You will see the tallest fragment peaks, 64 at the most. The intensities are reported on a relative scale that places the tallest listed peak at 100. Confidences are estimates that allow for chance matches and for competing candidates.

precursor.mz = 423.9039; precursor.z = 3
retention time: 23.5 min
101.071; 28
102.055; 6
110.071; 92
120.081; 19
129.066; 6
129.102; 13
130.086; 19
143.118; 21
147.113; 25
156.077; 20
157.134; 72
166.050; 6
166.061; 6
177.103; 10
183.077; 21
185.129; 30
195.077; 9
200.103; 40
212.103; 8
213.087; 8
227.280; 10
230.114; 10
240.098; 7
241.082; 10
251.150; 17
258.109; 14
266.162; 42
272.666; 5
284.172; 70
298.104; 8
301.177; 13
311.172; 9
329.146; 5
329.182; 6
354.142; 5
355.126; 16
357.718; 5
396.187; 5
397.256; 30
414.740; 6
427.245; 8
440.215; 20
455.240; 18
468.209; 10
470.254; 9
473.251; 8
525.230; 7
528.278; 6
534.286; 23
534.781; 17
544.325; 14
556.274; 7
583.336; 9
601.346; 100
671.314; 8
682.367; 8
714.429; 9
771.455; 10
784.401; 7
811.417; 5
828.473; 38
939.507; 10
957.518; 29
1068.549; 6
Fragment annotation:
- y1, 147.113
- y2, 284.172
- y3, 397.256
- y4, 544.325
- y4^2+, 272.666
- y5, 601.346
- y5^2+, 301.177
- y6, 714.429
- y6^2+, 357.718
- y7, 771.455
- y8, 828.473
- y8^2+, 414.740
- y9, 957.518
- b2, 185.129
- b6, 556.274
- y1-H2O, 129.102
- y1-NH3, 130.086
- y2-H2O, 266.162
- y9-H2O, 939.507
- y9-H2O^2+, 470.254
- y10-NH3, 1068.549
- y10-H2O^2+, 534.286
- y10-NH3^2+, 534.781
- a2, 157.134
- a6, 528.278
- internal-AQ, 200.103
- internal-QE-CO, 230.114
- internal-QE-H2O, 240.098
- internal-IH, 251.150
- internal-QE, 258.109
- internal-AQE, 329.146
- internal-GFIH, 455.240
- Imm-Q, 101.071
- Imm-E, 102.055
- Imm-H, 110.071
- Imm-F, 120.081
Hits:
1. LAQEGGIGFIHK (0.99)
Chemical formula: C58H92N16O16
Intensity explained: 76%
Bonds covered: 10 of 11
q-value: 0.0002
Order not shown by the fragments: L1-A2

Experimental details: The protease here was trypsin. Note that fragmentation was by HCD.